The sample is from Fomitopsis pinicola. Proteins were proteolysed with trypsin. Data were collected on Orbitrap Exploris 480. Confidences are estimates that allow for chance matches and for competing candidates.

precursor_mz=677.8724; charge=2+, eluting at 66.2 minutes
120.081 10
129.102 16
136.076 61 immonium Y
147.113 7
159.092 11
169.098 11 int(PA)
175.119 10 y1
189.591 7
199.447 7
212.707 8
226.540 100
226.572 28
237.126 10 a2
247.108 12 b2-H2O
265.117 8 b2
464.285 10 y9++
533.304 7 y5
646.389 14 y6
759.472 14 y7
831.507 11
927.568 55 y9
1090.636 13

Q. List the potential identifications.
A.
  YTYPALITASVR (confidence 0.99)

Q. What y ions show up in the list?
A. y1, y5, y6, y7 and y9.

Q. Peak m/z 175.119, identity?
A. The peak at m/z 175.119 comes from y1, that is, the last residue (R), charge 1+.

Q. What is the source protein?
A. Vacuolar protein sorting-associated protein 35 (FOMPIDRAFT_1025930, S8DP57, Fomitopsis schrenkii), residues 643 to 654.